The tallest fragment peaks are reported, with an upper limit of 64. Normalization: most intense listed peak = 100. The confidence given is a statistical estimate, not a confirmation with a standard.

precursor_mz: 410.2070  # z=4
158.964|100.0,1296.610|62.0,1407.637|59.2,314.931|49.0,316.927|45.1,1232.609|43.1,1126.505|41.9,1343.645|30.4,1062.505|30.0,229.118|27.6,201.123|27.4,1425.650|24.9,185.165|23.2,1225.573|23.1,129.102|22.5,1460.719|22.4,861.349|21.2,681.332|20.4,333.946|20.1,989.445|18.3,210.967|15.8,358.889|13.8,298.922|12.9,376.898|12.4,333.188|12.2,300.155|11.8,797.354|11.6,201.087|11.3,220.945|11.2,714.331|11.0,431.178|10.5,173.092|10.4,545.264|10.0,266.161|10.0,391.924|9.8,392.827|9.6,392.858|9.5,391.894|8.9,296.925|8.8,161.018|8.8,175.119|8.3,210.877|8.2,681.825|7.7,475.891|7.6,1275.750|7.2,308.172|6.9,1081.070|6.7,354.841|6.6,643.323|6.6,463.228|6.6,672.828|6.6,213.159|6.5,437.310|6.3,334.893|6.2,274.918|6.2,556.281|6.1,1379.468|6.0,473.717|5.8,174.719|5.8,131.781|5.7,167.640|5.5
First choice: IVEAVHKHDM(+15.99)ETGR
Posterior probability: 99%
Modified residues: oxidation on M10; Formula: C68H112N22O23S; Explained intensity: 42%; Bonds covered: 8 of 13; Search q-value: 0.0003; Protein: Uncharacterized protein (NCAV_0110, A0A2K5ANU2); Species: Candidatus Nitrosocaldus; Observed mass: 1636.799 Da
Peak annotations: y1 (175.119) | y3 (333.188) | y7 (861.349) | y7^2 (431.178) | y8 (989.445) | y9 (1126.505) | y10 (1225.573) | y11 (1296.610) | y12 (1425.650) | y12^3 (475.891) | b2 (213.159) | y5-64 (545.264) | y7-64 (797.354) | y9-64 (1062.505) | y11-64 (1232.609) | y12-18 (1407.637) | y13-64 (1460.719) | a2 (185.165) | internal VEA (300.155) | internal AVH (308.172)

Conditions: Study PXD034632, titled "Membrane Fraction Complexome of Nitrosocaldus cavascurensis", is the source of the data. The sample analysed here came from Candidatus Nitrosocaldus cavascurensis. Experimental condition: material: cell membrane fraction; medium: freshwater medium with 1 mM ammonium chloride and 1 mM pyruvate; setting: bioreactor batch culture at 68 °C, pH 7.0; extract: n-dodecyl-beta-D-maltoside solubilized membrane proteins, blue-native PAGE gel bands. The proteins underwent trypsin digestion. Acquisition was done on Q Exactive HF. Fragments with a clear isotope pattern were recalculated as singly charged ions.